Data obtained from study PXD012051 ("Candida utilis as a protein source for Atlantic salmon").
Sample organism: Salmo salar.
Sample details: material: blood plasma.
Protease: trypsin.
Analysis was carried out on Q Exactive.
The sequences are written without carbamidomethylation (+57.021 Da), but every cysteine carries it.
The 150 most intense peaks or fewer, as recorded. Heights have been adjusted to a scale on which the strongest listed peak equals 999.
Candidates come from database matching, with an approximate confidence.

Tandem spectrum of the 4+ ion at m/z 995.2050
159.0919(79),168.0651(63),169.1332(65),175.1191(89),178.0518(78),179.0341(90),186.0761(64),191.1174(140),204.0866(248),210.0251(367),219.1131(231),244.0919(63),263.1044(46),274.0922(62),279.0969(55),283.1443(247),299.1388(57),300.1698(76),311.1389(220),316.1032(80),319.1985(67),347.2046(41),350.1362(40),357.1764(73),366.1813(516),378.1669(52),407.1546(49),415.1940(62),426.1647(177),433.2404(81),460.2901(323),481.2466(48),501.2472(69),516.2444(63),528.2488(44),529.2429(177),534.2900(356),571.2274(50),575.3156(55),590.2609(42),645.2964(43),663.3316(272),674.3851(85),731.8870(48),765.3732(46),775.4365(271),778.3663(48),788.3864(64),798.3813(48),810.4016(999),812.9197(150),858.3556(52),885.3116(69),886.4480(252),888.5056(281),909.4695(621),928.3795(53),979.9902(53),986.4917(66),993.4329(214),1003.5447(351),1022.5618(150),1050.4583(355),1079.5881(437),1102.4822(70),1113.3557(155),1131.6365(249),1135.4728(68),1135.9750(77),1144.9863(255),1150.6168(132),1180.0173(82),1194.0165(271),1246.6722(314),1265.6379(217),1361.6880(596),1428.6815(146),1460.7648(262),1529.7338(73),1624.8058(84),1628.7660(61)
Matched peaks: 319.1985 [y3], 433.2404 [y4], 534.2900 [y5], 663.3316 [y6], 810.4016 [y7], 909.4695 [y8], 1022.5618 [y9], 1079.5881 [y10], 1150.6168 [y11], 1265.6379 [y12], 1428.6815 [y13], 788.3864 [y14^2], 300.1698 [b2], 415.1940 [b3], 516.2444 [b4], 1628.7660 [b14], 993.4329 [b19^2], 1050.4583 [b20^2], 244.0919 [internal GAD], 350.1362 [internal YDA], 357.1764 [internal DAGL], 378.1669 [internal FET], 407.1546 [internal YDAG], 426.1647 [internal FYD], 159.0919 [imm(W)]
Candidate peptides:
#1 IWDTIEKHDTGCTAGGGADNM(+15.99)GVFYDAGLVFETNTAK 99%
Calculated mass: 3976.7884 Da
Precursor mass error: +0.6 ppm
Cleavages seen: 18 of 36
Precursor neutral mass: 3976.791 Da